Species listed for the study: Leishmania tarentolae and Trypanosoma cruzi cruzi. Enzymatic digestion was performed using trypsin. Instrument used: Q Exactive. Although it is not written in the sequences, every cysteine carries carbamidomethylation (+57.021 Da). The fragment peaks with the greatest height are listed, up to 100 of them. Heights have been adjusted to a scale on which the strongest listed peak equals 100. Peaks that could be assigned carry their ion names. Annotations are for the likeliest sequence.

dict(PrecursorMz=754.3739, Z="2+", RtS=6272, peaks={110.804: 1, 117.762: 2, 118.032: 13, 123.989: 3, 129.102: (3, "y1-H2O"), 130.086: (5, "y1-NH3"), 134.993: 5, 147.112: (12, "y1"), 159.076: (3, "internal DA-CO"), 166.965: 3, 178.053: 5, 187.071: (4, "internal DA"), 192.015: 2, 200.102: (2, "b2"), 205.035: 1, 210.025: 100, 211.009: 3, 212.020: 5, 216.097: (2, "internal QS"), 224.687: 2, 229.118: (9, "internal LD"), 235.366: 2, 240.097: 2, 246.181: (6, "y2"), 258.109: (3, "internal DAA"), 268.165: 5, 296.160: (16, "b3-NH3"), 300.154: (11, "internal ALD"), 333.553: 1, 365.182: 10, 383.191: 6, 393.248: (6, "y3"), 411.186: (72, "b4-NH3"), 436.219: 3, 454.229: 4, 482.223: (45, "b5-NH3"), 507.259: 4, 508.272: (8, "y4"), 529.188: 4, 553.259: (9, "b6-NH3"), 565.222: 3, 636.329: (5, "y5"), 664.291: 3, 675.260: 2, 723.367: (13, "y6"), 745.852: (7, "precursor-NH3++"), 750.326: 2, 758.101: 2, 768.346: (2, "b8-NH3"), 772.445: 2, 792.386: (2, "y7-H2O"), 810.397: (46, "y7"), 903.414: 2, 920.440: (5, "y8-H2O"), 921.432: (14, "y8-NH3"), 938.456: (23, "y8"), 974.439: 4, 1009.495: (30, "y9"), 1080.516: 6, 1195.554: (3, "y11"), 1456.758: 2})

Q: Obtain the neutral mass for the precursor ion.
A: The value is 1506.733 Da, the product of (m/z − 1.00728) and 2.

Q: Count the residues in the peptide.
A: 14 residues.

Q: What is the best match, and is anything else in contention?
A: QALDAAQSSQDFVK 0.99

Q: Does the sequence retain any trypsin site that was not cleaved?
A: Zero missed sites.

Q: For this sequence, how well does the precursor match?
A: The error is +1.2 ppm, given a calculated m/z of 754.3730.

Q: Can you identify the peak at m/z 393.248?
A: Assignment for m/z 393.248: y3, i.e. the last 3 residues (FVK), charge 1+.